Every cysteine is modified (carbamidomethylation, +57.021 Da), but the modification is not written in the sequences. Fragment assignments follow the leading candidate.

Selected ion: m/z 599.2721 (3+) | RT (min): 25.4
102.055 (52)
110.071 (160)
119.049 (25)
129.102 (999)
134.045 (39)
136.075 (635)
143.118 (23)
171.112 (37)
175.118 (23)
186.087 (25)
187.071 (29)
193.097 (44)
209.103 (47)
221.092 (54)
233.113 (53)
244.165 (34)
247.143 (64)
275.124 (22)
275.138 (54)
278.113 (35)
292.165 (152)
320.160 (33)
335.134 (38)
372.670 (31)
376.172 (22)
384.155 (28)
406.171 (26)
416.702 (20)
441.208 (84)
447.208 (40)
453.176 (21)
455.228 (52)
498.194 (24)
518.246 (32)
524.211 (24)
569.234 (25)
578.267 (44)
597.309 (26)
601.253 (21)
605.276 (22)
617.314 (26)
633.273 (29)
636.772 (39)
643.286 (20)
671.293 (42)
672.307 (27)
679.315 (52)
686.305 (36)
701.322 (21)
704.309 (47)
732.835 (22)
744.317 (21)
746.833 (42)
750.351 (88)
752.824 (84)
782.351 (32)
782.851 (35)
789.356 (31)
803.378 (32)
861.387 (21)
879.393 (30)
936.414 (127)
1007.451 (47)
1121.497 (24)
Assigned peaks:
- 136.075: imm(Y)
- 110.071: imm(H)
- 292.165: b2
- 936.414: y9
- 750.351: y7
- 752.824: y14++
- 441.208: y4
- 221.092: int YG
- 275.138: b2-NH3
- 233.113: y2
- 455.228: b3
- 102.055: imm(E)
- 679.315: y6
- 1007.451: y10
- 209.103: int HA
- 193.097: int YG-CO
- 578.267: y5
- 746.833: b13++
- 671.293: y13++
- 447.208: int ATHH
- 134.045: y1
- 335.134: int GYN
- 171.112: int AV
- 278.113: int YN
- 782.851: b14++ isotope
- 782.351: b14++
- 789.356: b6
- 879.393: y8
- 187.071: int GE
- 384.155: int YGY
- 406.171: int GYNA
- 186.087: int NA
- 498.194: int YGYN
- 1121.497: y11
- 143.118: int AV-CO
- 275.124: int HH
- 376.172: int THH
- 744.317: y14-NH3++
- 861.387: y8-H2O
Ranked matches:
1. YKYGYNAGEATHHAVD (very strong)
Modifications: none
Formula: C80H110N22O26
Calculated mass: 1794.7962 Da
Error: -0.9 ppm
Backbone bonds with an ion: 13 of 15
Protein: Spartin (SPART, Q8N0X7)
Neutral mass: 1794.794 Da
Order taken from the database: Y1-K2, G4-Y5

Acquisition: Species: Homo sapiens. Conditions of this sample: method: strong cation exchange fractionation; extract: strong cation exchange peptide fraction; fraction: SCX fraction X. The experiment used HCD for fragmentation.